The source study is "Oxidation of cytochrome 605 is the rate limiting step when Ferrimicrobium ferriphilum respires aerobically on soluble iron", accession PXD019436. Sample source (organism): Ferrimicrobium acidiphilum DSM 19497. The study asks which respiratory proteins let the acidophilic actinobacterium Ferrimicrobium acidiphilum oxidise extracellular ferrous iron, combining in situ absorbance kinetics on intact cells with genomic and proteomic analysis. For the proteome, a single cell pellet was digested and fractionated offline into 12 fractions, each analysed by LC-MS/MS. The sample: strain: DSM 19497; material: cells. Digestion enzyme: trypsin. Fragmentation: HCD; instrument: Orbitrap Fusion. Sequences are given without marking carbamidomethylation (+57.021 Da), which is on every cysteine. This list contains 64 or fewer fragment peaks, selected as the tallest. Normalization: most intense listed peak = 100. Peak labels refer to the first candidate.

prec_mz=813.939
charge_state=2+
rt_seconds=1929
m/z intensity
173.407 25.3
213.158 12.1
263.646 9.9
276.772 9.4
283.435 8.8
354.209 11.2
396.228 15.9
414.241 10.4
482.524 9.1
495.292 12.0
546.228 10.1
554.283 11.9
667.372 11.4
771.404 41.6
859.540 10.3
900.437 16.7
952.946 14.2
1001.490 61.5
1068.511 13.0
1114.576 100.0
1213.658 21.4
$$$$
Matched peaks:
- b2, 213.158
- b4-H2O, 396.228
- b4, 414.241
- b5-H2O, 495.292
- y7, 771.404
- y8, 900.437
- y9, 1001.490
- y10, 1114.576
- y11, 1213.658
First choice: IVNSVITQ[+0.9840]PIDVGDR
Reliability: good, 90%
Modified residues: deamidation on Q8
Elemental formula: C70H119N19O25
Bond coverage: 6 of 14
Species: Ferrimicrobium acidiphilum